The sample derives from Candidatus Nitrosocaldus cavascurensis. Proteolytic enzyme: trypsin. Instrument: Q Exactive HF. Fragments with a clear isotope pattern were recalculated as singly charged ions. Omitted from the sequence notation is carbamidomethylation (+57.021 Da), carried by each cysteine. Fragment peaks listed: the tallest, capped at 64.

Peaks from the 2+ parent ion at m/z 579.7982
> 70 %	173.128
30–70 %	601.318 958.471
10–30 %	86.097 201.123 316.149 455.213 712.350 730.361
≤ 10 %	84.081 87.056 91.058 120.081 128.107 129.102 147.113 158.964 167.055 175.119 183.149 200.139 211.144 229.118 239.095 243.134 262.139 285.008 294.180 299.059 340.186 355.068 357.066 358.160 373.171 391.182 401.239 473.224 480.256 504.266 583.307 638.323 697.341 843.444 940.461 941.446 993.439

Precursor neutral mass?
The value is 1157.582 Da, the product of (m/z − 1.00728) and 2.

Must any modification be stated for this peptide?
No modifications to list.

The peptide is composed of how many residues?
10 residues long.

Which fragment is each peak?
147.113	y1
262.139	y2
391.182	y3
504.266	y4
601.318	y5
730.361	y6
843.444	y7
958.471	y8
201.123	b2
316.149	b3
129.102	y1-H2O
373.171	y3-H2O
583.307	y5-H2O
712.350	y6-H2O
940.461	y8-H2O
941.446	y8-NH3
173.128	a2
183.149	int(PL-CO)
211.144	int(PL)
229.118	int(ID)
243.134	int(IE)
340.186	int(IEP)
358.160	int(DIE)
455.213	int(DIEP)
84.081	imm K-NH3
86.097	imm L/I

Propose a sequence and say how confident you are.
- SIDIEPLEDK	confident

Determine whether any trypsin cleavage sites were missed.
There are none.

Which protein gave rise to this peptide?
Uncharacterized protein (NCAV_1579, A0A2K5AT13), residues 84 to 93.